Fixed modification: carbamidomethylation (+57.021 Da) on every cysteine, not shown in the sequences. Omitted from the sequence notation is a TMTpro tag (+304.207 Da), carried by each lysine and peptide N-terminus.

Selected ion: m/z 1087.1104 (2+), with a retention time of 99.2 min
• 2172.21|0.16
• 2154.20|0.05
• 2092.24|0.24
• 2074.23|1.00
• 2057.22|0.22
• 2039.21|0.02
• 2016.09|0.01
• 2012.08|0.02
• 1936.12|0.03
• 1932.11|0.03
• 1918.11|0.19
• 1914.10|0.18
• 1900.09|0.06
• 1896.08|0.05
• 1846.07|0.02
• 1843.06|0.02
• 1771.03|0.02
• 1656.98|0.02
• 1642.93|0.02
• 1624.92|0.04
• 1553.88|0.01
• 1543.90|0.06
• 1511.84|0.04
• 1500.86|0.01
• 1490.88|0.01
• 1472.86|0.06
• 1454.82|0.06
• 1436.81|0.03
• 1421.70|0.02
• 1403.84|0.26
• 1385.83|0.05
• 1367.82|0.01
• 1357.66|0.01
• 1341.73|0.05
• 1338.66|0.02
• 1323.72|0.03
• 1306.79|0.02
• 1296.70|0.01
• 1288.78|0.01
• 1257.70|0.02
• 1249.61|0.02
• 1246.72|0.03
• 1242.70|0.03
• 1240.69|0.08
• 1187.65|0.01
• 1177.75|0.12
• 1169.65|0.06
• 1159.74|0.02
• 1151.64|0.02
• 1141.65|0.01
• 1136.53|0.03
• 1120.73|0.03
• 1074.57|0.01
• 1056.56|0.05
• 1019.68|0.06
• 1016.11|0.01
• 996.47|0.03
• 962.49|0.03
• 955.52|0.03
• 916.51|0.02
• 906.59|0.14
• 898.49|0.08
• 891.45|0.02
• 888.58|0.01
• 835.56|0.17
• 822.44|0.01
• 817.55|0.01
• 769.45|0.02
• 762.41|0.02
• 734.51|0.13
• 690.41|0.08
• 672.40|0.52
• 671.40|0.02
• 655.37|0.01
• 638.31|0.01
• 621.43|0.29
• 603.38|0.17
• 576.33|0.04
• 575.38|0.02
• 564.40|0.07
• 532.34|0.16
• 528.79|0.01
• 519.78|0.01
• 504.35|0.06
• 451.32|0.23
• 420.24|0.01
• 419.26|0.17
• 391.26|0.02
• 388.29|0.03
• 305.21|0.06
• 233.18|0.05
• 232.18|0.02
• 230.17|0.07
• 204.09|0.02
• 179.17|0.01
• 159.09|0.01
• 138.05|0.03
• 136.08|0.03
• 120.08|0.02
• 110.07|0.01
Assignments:
451.32: y1 +K
564.40: y2 +L
621.43: y3 +G
734.51: y4 +L
835.56: y5 +T
906.59: y6 +A
1019.68: y7 +L
1120.73: y8 +T
1177.75: y9 +G
1306.79: y10 +E
1403.84: y11 +P
419.26: b1 +N
532.34: b2 +L
603.38: b3 +A
996.47: b6 +S(ph)PE
1338.66: b10
817.55: y5-H2O
888.58: y6-H2O
1159.74: y9-H2O
1288.78: y10-H2O
1385.83: y11-H2O
1472.86: y12-H3PO4
1543.90: y13-H3PO4
1656.98: y14-H3PO4
672.40: b4-H3PO4
769.45: b5-H3PO4
898.49: b6-H3PO4
955.52: b7-H3PO4
1056.56: b8-H3PO4
1136.53: b8-H2O
1169.65: b9-H3PO4
1249.61: b9-H2O
1240.69: b10-H3PO4
1341.73: b11-H3PO4
1421.70: b11-H2O
1454.82: b12-H3PO4
1511.84: b13-H3PO4
1624.92: b14-H3PO4
391.26: a1
504.35: a2
575.38: a3
305.21: intact tag
Assignment: NLAS(ph)PEGTLATLGLK (98%)
Monoisotopic mass: 2172.2052 Da
Precursor error: +0.5 ppm
Share of listed intensity explained: 53%
Cleavages seen: 14 of 14
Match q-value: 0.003
Protein: Dmx-like 2 (Dmxl2, F1M3W5)
Protein positions: 1855-1869
Organism: Rattus norvegicus
Measured neutral mass: 2172.206 Da
Order not shown by the fragments: none

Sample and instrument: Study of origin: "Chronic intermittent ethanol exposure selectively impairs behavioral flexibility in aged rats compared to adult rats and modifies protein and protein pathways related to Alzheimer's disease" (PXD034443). Origin (species): Rattus norvegicus. The sample: material: hippocampus; time: aged (70 weeks old at start); tmt mix: ethanol gavage and water gavage rats; fraction: 17. The peptides come from proteins digested with trypsin. What were the spectra measured on? Q Exactive HF.